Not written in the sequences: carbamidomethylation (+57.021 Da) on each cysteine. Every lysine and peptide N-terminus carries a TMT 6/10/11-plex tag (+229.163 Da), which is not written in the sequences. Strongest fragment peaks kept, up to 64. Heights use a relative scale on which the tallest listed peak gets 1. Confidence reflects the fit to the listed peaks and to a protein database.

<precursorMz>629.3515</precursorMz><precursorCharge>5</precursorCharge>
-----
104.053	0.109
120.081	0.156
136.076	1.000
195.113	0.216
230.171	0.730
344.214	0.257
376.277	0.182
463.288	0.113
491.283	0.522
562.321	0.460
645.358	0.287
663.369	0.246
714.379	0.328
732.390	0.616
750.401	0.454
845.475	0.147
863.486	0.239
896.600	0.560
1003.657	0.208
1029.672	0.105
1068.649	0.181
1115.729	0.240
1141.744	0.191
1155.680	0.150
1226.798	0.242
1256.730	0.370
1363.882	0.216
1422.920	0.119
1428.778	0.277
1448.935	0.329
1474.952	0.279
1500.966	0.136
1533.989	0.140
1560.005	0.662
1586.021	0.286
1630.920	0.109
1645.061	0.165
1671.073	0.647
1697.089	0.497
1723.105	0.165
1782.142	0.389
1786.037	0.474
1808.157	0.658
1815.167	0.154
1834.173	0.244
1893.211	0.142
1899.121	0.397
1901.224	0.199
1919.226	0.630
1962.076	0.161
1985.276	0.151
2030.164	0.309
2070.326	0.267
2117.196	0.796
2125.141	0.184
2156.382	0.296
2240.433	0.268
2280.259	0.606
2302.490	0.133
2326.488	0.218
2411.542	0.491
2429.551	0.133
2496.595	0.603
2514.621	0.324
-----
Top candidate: NFATSLYSMIKGDTSGDYKK [firm]
Formula: C130[13C]16H232N28[15N]4O41S
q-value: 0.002
Protein match: Annexin A5 (ANXA5, P08758)
Protein's organism: Homo sapiens
Precursor neutral mass: 3141.721 Da
Residues whose order the peaks leave open: G12-D13, G16-D17, Y18-K19
Peak assignments:
-----
104.053	0.109 imm M
120.081	0.156 imm F
136.076	1.000 imm Y
195.113	0.216 ?
230.171	0.730 cleaved tag
344.214	0.257 b1
376.277	0.182 y1
463.288	0.113 a2
491.283	0.522 b2
562.321	0.460 b3
645.358	0.287 b4-18
663.369	0.246 b4
714.379	0.328 ?
732.390	0.616 b5-18
750.401	0.454 b5
845.475	0.147 b6-18
863.486	0.239 b6
896.600	0.560 y3
1003.657	0.208 ?
1029.672	0.105 ?
1068.649	0.181 y5
1115.729	0.240 ?
1141.744	0.191 ?
1155.680	0.150 y6
1226.798	0.242 ?
1256.730	0.370 y7
1363.882	0.216 ?
1422.920	0.119 ?
1428.778	0.277 y9
1448.935	0.329 ?
1474.952	0.279 ?
1500.966	0.136 ?
1533.989	0.140 ?
1560.005	0.662 ?
1586.021	0.286 ?
1630.920	0.109 ?
1645.061	0.165 ?
1671.073	0.647 ?
1697.089	0.497 ?
1723.105	0.165 ?
1782.142	0.389 ?
1786.037	0.474 y10
1808.157	0.658 ?
1815.167	0.154 ?
1834.173	0.244 ?
1893.211	0.142 ?
1899.121	0.397 y11
1901.224	0.199 ?
1919.226	0.630 ?
1962.076	0.161 ?
1985.276	0.151 ?
2030.164	0.309 y12
2070.326	0.267 ?
2117.196	0.796 y13
2125.141	0.184 ?
2156.382	0.296 ?
2240.433	0.268 ?
2280.259	0.606 y14
2302.490	0.133 ?
2326.488	0.218 ?
2411.542	0.491 ?
2429.551	0.133 ?
2496.595	0.603 ?
2514.621	0.324 ?
-----

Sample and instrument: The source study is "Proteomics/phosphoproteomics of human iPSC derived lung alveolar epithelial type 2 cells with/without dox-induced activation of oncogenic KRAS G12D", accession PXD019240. Sample from Homo sapiens. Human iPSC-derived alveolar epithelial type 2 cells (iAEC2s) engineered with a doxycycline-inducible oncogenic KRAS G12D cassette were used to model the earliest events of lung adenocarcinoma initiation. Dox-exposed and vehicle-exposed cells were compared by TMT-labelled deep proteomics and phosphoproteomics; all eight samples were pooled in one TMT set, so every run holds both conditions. The sample: strain: iPSC line with NKX2-1 GFP and SFTPC tdTomato reporters; material: iPSC-derived alveolar epithelial type 2 cells; genotype: doxycycline-inducible KRAS G12D in AAVS1; extract: whole proteome; tmt mix: doxycycline vs vehicle. Proteolysis was carried out with trypsin. The spectra were recorded on Q Exactive HF-X. Where isotope peaks gave a fragment's charge, it was converted to its singly charged m/z.